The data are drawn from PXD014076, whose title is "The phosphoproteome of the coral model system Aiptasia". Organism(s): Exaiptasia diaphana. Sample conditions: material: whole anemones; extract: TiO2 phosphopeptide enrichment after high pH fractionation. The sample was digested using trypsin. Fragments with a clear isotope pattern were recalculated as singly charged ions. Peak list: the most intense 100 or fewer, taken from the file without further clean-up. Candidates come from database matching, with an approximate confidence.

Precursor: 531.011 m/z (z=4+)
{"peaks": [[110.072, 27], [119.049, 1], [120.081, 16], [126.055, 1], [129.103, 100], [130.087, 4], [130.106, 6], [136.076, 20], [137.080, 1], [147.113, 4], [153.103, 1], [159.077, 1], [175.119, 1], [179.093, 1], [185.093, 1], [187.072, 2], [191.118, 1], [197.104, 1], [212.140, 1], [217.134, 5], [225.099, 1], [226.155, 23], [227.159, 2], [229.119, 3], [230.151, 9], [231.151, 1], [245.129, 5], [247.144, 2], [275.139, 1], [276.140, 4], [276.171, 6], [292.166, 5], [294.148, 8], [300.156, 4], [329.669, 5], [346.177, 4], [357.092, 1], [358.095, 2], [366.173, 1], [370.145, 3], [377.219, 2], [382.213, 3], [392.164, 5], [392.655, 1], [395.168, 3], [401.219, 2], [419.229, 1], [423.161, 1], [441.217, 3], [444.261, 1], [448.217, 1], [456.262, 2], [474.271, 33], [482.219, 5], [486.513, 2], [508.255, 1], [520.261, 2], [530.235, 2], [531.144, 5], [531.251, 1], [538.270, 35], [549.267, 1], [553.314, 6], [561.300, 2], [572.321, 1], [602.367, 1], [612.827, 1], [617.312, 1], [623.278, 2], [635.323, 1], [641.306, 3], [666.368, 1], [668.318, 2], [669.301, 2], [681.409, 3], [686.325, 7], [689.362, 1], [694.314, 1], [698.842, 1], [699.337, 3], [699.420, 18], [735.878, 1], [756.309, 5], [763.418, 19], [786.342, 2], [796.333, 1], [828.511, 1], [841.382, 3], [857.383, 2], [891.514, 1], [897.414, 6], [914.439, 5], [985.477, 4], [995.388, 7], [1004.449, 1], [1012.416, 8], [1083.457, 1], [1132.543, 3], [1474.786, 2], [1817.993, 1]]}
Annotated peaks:
  147.113 y1+ +K
  294.148 y2+ +M(ox)
  441.217 y3+ +F
  538.270 y4+ +P
  666.368 y5+ +K
  763.418 y6+ +P
  382.213 y6++
  891.514 y7+ +K
  612.827 y10++ +DAF
  1474.786 y12+ +HL
  292.166 b2+ +KY
  392.655 b6++
  1012.416 b8+ +LD
  1083.457 b9+ +A
  914.439 b15++
  129.103 y1-H2O+
  130.087 y1-NH3+
  230.151 y2-CH4SO+
  276.140 y2-H2O+
  377.219 y3-CH4SO+
  474.271 y4-CH4SO+
  520.261 y4-H2O+
  602.367 y5-CH4SO+
  699.420 y6-CH4SO+
  275.139 b2-NH3+
  549.267 b5-H3PO4+
  686.325 b6-H3PO4+
  995.388 b8-NH3+
  985.477 b9-H3PO4+
  1132.543 b10-H3PO4+
  300.156 internal LDA
  392.164 internal PFM(ox)
  444.261 internal AFKP
  617.312 internal PKPFM(ox)
  110.072 imm H
  120.081 imm F
  136.076 imm Y
  130.106 y1-H2O+ isotope
  137.080 imm Y isotope
  231.151 y2-CH4SO+ isotope
Rank 1: KYS(ph)TSHLDAFKPKPFM(ox)K (confidence 50%); or KYSTS(ph)HLDAFKPKPFM(ox)K (confidence 30%); or KYST(ph)SHLDAFKPKPFM(ox)K (confidence 15%)
From protein: Uncharacterized protein (A0A913XAP5); Residues: 870-886; Precursor neutral mass: 2120.015 Da